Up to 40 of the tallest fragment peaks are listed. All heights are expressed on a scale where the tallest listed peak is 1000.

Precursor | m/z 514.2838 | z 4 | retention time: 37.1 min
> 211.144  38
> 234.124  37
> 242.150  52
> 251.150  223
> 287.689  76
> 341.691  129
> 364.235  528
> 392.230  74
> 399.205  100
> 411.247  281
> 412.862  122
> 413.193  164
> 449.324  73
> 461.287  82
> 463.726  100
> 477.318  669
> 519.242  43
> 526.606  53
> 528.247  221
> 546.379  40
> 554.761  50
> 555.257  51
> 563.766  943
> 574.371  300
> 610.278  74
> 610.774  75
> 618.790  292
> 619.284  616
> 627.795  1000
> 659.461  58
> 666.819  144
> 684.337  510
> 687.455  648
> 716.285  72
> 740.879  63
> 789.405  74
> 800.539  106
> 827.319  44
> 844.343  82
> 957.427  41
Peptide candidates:
- IHLIPLLQAEEDRDHVR, probability 0.99
Modified residues: none | Formula: C90H148N28O27 | Monoisotopic mass: 2053.1069 Da | Mass error: -0.4 ppm | Matched intensity: 89% | Bond coverage: 12 of 16 | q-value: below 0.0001 | Protein's organism: Chaetomium thermophilum | Residues the ladder does not order: I1-H2, R13-D14, H15-R17
Fragment matches: 411.247 [y3]; 341.691 [y5^2]; 399.205 [y6^2]; 463.726 [y7^2]; 528.247 [y8^2]; 563.766 [y9^2]; 627.795 [y10^2]; 684.337 [y11^2]; 740.879 [y12^2]; 789.405 [y13^2]; 526.606 [y13^3]; 251.150 [b2]; 364.235 [b3]; 477.318 [b4]; 574.371 [b5]; 287.689 [b5^2]; 687.455 [b6]; 800.539 [b7]; 519.242 [y8-18^2]; 554.761 [y9-18^2]; 555.257 [y9-17^2]; 618.790 [y10-18^2]; 619.284 [y10-17^2]; 449.324 [a4]; 546.379 [a5]; 659.461 [a6]; 211.144 [internal-IP]; 242.150 [internal-LQ]; 461.287 [internal-HLIP]

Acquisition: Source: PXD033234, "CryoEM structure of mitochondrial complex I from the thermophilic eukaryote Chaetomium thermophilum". The sample was taken from Thermochaetoides thermophila. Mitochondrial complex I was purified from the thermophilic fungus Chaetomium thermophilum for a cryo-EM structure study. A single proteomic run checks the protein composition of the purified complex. Recorded for this sample: material: purified mitochondrial complex I. Cleaved with trypsin. For these measurements the instrument was Orbitrap Fusion Lumos and fragmentation was done by HCD.